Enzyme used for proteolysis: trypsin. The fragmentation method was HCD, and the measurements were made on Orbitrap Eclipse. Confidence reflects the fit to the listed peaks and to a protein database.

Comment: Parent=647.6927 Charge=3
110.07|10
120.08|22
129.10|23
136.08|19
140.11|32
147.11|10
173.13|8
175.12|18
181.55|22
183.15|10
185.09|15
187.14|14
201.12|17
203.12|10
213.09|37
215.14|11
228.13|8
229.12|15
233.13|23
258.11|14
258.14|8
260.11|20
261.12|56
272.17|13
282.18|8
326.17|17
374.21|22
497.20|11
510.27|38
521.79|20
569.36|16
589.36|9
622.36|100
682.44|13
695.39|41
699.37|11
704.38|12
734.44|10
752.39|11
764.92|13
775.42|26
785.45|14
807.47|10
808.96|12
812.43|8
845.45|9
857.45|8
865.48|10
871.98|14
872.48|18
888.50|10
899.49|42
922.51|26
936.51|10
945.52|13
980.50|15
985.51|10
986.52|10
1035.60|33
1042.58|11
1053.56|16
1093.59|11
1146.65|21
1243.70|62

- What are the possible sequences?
  RWLLLCNPGLADTIVEK, probability 0.99

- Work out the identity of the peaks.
  129.10 -> y1-H2O | 147.11 -> y1 | 258.14 -> y2-H2O | 521.79 -> y10²⁺ | 569.36 -> b4 | 589.36 -> y5 | 682.44 -> b5 | 704.38 -> y6 | 775.42 -> y7 | 785.45 -> b6 | 888.50 -> y8 | 899.49 -> b7 | 945.52 -> y9 | 1042.58 -> y10 | 1053.56 -> b9